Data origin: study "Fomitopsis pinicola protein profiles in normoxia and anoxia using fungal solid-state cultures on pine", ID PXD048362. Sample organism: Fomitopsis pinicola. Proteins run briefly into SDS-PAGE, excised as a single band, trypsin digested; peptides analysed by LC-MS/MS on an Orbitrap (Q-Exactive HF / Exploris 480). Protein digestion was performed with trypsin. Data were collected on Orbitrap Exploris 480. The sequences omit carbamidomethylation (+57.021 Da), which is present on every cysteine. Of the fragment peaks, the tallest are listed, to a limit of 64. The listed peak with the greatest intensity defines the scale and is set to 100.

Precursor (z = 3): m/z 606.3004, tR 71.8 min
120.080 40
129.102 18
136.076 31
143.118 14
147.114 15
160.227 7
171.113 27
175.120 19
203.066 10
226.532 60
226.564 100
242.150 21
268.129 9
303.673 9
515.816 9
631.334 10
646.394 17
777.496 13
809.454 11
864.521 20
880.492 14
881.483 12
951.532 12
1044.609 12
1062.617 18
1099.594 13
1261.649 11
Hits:
* DGPGSAAYFAAYELTKR | 0.90
PTMs: none | Formula: C82H121N21O26 | Precursor error: +0.1 ppm | Explained intensity: 28% | Cleavages seen: 6 of 16 | Neutral mass: 1815.879 Da | Order not shown by the fragments: D1-A7, Y8-F9, E13-K16
Ions assigned: 120.080 [imm F], 136.076 [imm Y], 175.120 [y1], 631.334 [y10²⁺], 646.394 [y5], 809.454 [y6], 880.492 [y7], 951.532 [y8]